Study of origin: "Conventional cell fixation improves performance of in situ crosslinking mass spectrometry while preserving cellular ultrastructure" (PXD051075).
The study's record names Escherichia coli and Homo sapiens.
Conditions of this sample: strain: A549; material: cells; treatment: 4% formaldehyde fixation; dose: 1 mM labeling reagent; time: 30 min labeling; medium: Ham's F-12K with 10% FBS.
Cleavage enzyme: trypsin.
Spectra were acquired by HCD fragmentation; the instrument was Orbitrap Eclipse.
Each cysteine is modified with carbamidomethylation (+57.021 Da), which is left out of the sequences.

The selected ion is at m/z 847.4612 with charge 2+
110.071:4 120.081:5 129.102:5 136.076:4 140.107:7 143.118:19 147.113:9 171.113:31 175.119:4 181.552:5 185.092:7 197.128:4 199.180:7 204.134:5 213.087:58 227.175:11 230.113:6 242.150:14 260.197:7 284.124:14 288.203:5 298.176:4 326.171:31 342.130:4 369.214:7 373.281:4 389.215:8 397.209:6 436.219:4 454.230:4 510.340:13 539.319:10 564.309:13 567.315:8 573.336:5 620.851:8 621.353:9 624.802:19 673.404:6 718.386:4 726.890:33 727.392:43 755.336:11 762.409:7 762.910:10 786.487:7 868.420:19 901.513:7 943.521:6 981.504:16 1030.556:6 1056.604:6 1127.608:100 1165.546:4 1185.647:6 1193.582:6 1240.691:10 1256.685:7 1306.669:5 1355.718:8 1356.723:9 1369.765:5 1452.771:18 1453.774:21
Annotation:
mz,ion
147.113,y(1)
260.197,y(2)
373.281,y(3)
510.340,y(4)
673.404,y(5)
786.487,y(6)
901.513,y(7)
1030.556,y(8)
1127.608,y(9)
564.309,y(9)++
1240.691,y(10)
620.851,y(10)++
1355.718,y(11)
1452.771,y(12)
726.890,y(12)++
762.409,y(13)++
171.113,b(2)
242.150,b(3)
454.230,b(5)
567.315,b(6)
129.102,y(1)-H2O
436.219,b(5)-H2O
143.118,a(2)
539.319,a(6)
185.092,internal PD-CO
199.180,internal LI-CO
213.087,internal PD
227.175,internal LI
284.124,internal APD
326.171,internal PDL
342.130,internal PED
397.209,internal LAPD
755.336,internal PEDLYH
110.071,immonium H
136.076,immonium Y
621.353,y(10)++ isotope
727.392,y(12)++ isotope
762.910,y(13)++ isotope
1356.723,y(11) isotope
1453.774,y(12) isotope
Suggested sequence: GLAPDLPEDLYHLIK 0.99
Modifications: none
Molecular formula: C79H124N18O23
Calculated monoisotopic mass: 1692.9087 Da
Mass error: -0.5 ppm
Matched intensity: 78%
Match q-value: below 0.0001
Protein match: Small ribosomal subunit protein uS15 (RPS13, P62277)
Location: 79-93
Precursor neutral mass: 1692.908 Da
Residues the ladder does not order: G1-L2